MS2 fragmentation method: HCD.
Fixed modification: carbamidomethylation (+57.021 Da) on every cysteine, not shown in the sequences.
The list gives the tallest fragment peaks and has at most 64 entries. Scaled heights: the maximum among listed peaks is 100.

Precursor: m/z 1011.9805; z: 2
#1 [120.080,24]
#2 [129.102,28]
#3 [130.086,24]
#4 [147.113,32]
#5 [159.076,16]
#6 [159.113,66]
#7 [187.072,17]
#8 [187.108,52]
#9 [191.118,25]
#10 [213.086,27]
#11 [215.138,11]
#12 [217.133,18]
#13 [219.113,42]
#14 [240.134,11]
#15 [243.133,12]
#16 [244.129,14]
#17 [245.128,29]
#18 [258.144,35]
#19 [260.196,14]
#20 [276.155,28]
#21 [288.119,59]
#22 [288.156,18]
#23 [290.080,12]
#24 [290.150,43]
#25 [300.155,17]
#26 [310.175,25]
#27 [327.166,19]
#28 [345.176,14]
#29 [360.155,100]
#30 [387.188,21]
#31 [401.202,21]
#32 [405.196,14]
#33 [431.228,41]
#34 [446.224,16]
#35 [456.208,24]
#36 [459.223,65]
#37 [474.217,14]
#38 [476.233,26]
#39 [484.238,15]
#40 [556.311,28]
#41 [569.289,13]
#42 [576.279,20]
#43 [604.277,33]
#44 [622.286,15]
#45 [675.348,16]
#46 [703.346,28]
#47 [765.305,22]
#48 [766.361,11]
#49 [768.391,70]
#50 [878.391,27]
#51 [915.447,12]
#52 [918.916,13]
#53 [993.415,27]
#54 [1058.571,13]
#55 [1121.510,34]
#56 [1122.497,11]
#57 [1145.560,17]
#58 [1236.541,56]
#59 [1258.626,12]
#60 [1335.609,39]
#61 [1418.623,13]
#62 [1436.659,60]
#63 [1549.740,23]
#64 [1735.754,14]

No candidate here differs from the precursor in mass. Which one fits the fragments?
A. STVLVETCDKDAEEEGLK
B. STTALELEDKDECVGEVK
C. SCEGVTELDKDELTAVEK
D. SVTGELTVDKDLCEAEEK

Candidate D: SVTGELTVDKDLCEAEEK. b and y ions matched to peaks: 3 for A, 1 for B, 2 for C and 18 for D.

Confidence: 0.99
Interpreted peaks: 159.11 a2, 1436.66 y12, 288.12 int TGE, 1236.54 y10, 187.11 b2, 1335.61 y11, 258.14 y2-H2O, 1121.51 y9, 147.11 y1, 129.10 y1-H2O, 276.16 y2, 993.42 y8, 878.39 y7, 476.23 y4, 456.21 b5-H2O, 130.09 y1-NH3, 1549.74 y13, 765.31 y6, 401.20 int TGEL, 387.19 y3-H2O, 327.17 b4-H2O, 288.16 b3, 1145.56 b11, 300.16 int GEL, 187.07 int GE, 159.08 int TG, 446.22 a5, 405.20 y3, 244.13 int DK, 345.18 b4, 474.22 b5, 918.92 y16^2+, 569.29 b6-H2O, 290.08 int CE, 243.13 int EL, 766.36 y13-H2O^2+, 215.14 int LT